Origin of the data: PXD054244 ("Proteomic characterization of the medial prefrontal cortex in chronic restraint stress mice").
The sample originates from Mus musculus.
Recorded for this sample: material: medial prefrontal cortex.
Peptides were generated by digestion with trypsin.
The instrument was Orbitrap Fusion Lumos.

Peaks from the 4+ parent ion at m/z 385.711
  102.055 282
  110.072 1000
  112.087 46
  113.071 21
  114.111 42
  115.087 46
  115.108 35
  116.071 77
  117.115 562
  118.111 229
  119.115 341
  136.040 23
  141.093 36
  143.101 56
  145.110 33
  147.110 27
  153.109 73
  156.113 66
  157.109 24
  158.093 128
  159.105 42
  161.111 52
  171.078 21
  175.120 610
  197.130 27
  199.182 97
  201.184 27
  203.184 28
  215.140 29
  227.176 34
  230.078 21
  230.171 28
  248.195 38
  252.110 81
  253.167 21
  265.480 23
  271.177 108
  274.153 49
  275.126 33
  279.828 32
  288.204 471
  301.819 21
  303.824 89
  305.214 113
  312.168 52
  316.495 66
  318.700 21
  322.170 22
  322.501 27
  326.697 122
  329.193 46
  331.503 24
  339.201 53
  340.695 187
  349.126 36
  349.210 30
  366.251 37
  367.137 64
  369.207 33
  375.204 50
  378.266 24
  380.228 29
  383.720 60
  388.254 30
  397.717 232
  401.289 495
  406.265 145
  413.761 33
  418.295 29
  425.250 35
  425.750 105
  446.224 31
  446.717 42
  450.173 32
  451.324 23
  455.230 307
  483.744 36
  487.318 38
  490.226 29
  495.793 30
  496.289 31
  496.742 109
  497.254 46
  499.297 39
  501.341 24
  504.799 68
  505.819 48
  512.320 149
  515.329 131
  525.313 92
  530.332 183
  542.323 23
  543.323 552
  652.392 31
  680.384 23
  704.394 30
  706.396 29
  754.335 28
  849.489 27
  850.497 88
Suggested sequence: [TMTpro]-THHNDTELIR
Confidence: confident, 99%
Modifications: a TMTpro tag on the N-terminus
Intensity explained: 61%
Backbone bonds with an ion: 9 of 9
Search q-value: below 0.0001
Protein match: GMP synthase [glutamine-hydrolyzing] (Gmps, Q3THK7)
Species: Mus musculus
Order not fixed by the main ion series: none
Ions assigned: 102.055 (Imm-E); 110.072 (Imm-H); 112.087 (Imm-R-NH3); 157.109 (y1-H2O); 158.093 (y1-NH3); 175.120 (y1); 199.182 (internal-LI-CO); 227.176 (internal-LI); 230.078 (internal-ND); 252.110 (internal-HN); 265.480 (b4+++); 271.177 (y2-NH3); 275.126 (internal-HH); 288.204 (y2); 303.824 (b5+++); 305.214 (cleaved tag); 340.695 (b3++); 367.137 (internal-HND); 378.266 (a1); 397.717 (b4++); 401.289 (y3); 406.265 (b1); 446.224 (b5-H2O++); 446.717 (b5-NH3++); 455.230 (b5++); 512.320 (y4-H2O); 515.329 (a2); 525.313 (b2-H2O); 530.332 (y4); 543.323 (b2); 652.392 (a3); 680.384 (b3)